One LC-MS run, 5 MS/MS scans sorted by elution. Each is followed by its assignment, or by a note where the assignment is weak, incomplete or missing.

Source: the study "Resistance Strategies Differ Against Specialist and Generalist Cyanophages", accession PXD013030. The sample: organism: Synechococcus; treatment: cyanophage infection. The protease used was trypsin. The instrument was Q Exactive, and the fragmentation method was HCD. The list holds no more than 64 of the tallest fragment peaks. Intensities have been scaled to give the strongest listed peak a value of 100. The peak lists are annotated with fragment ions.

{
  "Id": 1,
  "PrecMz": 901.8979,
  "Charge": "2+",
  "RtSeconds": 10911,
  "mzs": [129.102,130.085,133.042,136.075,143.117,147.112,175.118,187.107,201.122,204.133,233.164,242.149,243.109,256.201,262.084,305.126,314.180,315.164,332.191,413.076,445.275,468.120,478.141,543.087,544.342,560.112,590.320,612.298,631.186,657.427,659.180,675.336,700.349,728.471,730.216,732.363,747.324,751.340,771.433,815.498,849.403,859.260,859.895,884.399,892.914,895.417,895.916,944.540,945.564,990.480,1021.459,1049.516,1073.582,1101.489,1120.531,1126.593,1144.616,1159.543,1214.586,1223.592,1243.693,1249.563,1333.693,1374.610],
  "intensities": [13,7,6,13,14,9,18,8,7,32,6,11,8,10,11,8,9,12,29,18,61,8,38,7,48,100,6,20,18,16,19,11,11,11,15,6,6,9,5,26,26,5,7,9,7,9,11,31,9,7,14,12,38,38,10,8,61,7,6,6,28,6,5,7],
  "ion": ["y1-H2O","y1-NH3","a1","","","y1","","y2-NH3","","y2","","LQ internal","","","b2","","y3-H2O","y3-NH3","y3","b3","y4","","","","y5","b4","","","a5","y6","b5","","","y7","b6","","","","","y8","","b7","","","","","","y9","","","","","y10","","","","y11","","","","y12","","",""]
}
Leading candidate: C(+57.02)TC(+47.98)M(+15.99)VAEESAIVLQGK
How sure: strong, 90%
Modifications: carbamidomethylation on C1, trioxidation on C3 and oxidation on M4
Molecular formula: C71H123N19O29S3
Calculated mass: 1801.7896 Da
Share of listed intensity explained: 61%

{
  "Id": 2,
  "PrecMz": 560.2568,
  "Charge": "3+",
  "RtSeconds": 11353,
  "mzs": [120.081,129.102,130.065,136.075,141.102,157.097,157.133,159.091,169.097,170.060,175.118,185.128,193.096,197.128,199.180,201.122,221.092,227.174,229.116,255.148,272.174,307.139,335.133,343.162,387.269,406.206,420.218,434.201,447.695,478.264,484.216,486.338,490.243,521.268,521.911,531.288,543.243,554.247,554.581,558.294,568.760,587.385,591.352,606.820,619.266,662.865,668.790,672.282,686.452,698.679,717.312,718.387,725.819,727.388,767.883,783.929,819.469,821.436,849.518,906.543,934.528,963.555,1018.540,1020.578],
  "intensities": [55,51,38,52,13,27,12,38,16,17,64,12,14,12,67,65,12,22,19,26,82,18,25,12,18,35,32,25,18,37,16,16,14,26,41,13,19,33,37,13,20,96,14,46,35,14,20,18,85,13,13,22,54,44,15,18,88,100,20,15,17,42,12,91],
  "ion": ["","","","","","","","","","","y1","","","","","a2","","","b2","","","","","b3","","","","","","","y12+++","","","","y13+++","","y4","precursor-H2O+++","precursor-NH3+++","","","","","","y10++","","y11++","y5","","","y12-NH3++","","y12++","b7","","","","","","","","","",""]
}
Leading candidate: DLNVVVSELEAC(+57.02)HR + a calcium ion in place of two protons (+37.947 Da) (site open)
How sure: strong, 90%

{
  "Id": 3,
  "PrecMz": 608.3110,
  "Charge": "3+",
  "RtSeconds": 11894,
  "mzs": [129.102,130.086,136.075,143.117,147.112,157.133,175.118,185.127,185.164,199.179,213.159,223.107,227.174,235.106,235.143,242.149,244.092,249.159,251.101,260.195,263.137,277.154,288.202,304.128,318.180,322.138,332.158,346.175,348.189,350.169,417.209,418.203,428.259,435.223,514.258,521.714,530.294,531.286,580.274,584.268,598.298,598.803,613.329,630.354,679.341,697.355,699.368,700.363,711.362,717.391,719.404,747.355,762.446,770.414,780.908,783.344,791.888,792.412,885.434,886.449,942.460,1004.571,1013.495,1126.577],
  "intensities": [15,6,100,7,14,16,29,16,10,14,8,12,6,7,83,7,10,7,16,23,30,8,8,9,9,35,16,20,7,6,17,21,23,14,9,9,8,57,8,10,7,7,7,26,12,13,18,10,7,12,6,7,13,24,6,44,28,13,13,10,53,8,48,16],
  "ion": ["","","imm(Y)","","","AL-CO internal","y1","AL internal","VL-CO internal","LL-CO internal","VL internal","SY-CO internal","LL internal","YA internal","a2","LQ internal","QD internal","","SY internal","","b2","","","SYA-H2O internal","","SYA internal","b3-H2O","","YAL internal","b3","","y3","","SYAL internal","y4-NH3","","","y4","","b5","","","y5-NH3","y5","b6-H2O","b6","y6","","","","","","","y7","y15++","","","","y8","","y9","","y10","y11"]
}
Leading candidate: YVSYALLAGDAS(-18.01)VLQDR
How sure: moderate, 80%
Close rivals: YVSYALLAGD(-18.01)ASVLQDR, very weak, 10%

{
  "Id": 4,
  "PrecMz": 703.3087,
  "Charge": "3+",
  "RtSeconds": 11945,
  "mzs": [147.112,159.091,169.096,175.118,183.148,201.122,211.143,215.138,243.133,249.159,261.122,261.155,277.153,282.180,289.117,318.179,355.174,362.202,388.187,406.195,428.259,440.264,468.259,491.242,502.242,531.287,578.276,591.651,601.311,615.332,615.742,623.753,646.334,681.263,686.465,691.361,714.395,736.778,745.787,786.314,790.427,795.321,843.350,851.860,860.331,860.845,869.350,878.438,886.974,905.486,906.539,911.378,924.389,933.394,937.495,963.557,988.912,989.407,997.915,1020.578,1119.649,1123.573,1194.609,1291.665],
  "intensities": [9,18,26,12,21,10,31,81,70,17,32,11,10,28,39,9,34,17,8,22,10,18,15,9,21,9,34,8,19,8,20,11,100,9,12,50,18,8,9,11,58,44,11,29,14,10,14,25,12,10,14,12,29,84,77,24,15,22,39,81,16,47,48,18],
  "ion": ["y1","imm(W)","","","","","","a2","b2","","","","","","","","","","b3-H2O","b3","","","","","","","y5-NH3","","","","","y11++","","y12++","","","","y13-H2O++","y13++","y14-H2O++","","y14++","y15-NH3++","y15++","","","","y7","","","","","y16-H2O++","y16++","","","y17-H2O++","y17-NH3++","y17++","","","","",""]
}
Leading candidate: IEYIVEDGASDWPTFAEK + a calcium ion in place of two protons (+37.947 Da) (site open)
How sure: strong, 90%

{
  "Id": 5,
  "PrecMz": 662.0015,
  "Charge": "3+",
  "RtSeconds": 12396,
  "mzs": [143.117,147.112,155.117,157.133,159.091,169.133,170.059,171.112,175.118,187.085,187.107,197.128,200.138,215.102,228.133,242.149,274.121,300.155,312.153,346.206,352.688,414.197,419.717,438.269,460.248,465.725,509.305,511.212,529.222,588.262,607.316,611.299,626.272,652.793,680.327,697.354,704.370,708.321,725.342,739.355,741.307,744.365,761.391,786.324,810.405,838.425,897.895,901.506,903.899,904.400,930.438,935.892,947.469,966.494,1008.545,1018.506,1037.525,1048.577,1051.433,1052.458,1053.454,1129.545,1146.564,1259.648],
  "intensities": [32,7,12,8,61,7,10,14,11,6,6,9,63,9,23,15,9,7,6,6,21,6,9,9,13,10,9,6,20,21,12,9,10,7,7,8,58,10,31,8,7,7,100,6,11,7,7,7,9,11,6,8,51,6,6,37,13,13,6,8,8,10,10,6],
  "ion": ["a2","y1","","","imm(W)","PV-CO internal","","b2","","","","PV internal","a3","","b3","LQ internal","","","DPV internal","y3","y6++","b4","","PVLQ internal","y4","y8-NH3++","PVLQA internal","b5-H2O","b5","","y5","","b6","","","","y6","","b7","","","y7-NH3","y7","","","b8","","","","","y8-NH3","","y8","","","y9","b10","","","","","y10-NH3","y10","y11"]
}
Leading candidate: GIGE(+57.02)DPVLQAWGPFNQAK
How sure: weak, 55%
Close rivals: (+57.02)-GIGEDPVLQAWGPFNQAK, very weak, 10%; GIGED(+57.02)PVLQAWGPFNQAK, very weak, 5%